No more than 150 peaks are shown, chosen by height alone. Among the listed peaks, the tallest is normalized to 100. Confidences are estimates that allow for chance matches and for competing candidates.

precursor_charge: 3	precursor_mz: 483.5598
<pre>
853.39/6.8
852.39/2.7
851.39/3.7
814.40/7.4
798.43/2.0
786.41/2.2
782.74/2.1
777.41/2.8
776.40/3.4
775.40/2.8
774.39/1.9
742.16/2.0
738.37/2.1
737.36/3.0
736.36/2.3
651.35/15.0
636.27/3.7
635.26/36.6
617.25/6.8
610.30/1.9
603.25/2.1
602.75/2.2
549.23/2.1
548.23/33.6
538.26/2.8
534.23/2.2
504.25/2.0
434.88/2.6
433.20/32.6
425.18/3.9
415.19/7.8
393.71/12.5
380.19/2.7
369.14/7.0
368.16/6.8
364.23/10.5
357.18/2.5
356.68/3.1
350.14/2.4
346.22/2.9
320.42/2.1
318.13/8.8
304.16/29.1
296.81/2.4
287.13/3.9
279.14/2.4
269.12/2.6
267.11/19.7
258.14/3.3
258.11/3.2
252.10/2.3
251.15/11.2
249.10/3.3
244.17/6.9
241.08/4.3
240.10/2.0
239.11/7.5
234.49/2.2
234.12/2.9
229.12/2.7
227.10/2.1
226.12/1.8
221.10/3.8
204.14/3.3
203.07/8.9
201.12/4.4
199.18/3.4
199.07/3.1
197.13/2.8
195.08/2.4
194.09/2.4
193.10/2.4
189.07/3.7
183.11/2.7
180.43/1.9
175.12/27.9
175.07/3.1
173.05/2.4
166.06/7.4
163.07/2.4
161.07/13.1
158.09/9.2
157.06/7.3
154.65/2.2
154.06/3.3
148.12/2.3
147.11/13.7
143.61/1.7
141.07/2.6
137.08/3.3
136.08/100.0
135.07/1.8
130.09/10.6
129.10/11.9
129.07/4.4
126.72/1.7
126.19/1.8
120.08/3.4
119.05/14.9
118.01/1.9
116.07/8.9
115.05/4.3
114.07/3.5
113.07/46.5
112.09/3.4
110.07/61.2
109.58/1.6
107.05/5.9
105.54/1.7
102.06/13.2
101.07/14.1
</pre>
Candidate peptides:
1. IIHETGYSDEER (confidence 98%)
Calculated mass: 1447.6579 Da
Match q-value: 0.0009
Protein: BMA-GPA-16 (Bma-gpa-16, A0A0K0JJN7)
Measured neutral mass: 1447.658 Da
Order taken from the database: I1-H3, E4-G6
What each peak is: 175.12 is y1, 304.16 is y2, 433.20 is y3, 548.23 is y4, 635.26 is y5, 318.13 is y5^2, 364.23 is b3, 651.35 is b6, 814.40 is b7, 158.09 is y1-NH3, 287.13 is y2-NH3, 415.19 is y3-H2O, 617.25 is y5-H2O, 602.75 is y10-H2O^2, 346.22 is b3-H2O, 199.18 is a2, 786.41 is a7, 175.07 is internal SD-CO, 203.07 is internal SD, 239.11 is internal HE-CO, 249.10 is internal HE-H2O, 251.15 is internal IH, 267.11 is internal HE, 350.14 is internal HET-H2O, 368.16 is internal HET, 380.19 is internal IHE, 425.18 is internal HETG, 102.06 is imm E, 110.07 is imm H, 112.09 is imm R-NH3, 136.08 is imm Y, 137.08 is imm Y iso1, 549.23 is y4 iso1, 603.25 is y10-H2O^2 iso1, 636.27 is y5 iso1

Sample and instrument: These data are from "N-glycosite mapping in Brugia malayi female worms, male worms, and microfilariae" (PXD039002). Biological source: Brugia malayi. The sample: material: whole worms; time: adult female; treatment: PNGase F deglycosylation in 18O water; extract: total tryptic peptides (no enrichment). Digestion: trypsin. Mass spectrometer Q Exactive, fragmentation HCD.